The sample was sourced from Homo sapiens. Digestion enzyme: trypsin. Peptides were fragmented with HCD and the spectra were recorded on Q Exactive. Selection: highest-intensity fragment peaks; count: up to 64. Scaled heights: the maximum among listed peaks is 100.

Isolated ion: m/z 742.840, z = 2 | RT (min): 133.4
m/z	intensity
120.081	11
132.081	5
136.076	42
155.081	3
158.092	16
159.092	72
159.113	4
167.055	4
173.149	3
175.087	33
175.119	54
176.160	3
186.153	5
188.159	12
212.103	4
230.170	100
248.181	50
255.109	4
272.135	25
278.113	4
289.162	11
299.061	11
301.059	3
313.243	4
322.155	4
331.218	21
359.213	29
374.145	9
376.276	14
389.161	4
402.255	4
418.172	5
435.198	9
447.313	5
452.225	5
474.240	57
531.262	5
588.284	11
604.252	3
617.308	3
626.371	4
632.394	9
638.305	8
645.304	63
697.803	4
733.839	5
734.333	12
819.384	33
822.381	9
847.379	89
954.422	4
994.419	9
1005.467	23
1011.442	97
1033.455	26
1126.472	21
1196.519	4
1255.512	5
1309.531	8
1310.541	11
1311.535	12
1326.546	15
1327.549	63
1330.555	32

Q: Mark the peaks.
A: y1 = 175.119 | y2 = 289.162 | y3 = 452.225 | y4 = 638.305 | y7 = 954.422 | y8 = 1011.442 | y9 = 1126.472 | b1 = 359.213 | b2 = 474.240 | b3 = 531.262 | b4 = 588.284 | b5 = 645.304 | b6 = 847.379 | b7 = 1033.455 | b8 = 1196.519 | y1-NH3 = 158.092 | y2-NH3 = 272.135 | y3-NH3 = 435.198 | y8-NH3 = 994.419 | a1 = 331.218 | a5 = 617.308 | a6 = 819.384 | a7 = 1005.467 | precursor-H2O²⁺ = 733.839 | precursor-NH3²⁺ = 734.333 | YN internal = 278.113 | GGGW(ox) internal = 374.145 | W(ox)W internal = 389.161 | immonium Y = 136.076 | immonium W = 159.092 | cleaved tag = 230.170

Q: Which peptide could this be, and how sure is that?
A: (tmt)-EDGGGW(ox)WYNR
Confidence: probable, 90%

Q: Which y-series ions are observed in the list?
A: y1, y2, y3, y4, y7, y8 and y9.

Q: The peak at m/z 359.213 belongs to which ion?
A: The peak at m/z 359.213 is the ion b1, which here means the first residue (E), charge 1+.

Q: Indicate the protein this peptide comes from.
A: Fibrinogen beta chain (FGB, P02675), residues 427 to 436.

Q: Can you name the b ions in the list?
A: b1, b2, b3, b4, b5, b6, b7 and b8.